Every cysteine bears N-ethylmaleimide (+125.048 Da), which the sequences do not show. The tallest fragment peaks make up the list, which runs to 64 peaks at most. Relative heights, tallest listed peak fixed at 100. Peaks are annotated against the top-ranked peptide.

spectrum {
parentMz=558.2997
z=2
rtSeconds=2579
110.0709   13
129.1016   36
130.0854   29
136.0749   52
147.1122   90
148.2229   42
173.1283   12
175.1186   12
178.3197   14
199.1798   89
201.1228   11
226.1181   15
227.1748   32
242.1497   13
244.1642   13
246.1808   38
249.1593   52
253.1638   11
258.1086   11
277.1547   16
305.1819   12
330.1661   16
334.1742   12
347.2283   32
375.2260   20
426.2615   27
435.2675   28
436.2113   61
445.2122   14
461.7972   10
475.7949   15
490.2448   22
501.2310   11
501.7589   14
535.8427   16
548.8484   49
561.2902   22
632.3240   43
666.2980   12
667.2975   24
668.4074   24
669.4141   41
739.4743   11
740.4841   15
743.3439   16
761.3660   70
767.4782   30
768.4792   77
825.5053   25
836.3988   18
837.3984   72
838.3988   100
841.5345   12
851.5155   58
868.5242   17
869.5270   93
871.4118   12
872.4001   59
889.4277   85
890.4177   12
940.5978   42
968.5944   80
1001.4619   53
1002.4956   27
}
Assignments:
y(1)-H2O: 129.1016
y(1)-NH3: 130.0854
y(1): 147.1122
a(2): 199.1798
b(2): 227.1748
AAD internal: 258.1086
y(3): 375.2260
y(8)-H2O++: 436.2113
y(8)++: 445.2122
y(4): 490.2448
y(9)++: 501.7589
y(5): 561.2902
y(6): 632.3240
y(7)-H2O: 743.3439
y(7): 761.3660
y(8)-H2O: 871.4118
y(8)-NH3: 872.4001
y(8): 889.4277
y(9): 1002.4956
Best candidate: LLQEAADLDK (confidence 99%)
Elemental formula: C48H82N12O18
Monoisotopic mass: 1114.5870 Da
Precursor mass error: -1.9 ppm
Share of listed intensity explained: 36%
Bonds covered: 8 of 9
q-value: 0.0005
Precursor neutral mass: 1114.585 Da
Residues the ladder does not order: L8-D9

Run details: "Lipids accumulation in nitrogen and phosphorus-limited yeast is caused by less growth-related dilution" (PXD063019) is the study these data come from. Species listed for the study: Yarrowia lipolytica and Rhodotorula toruloides. The peptides result from digestion with trypsin. Fragmentation used: HCD.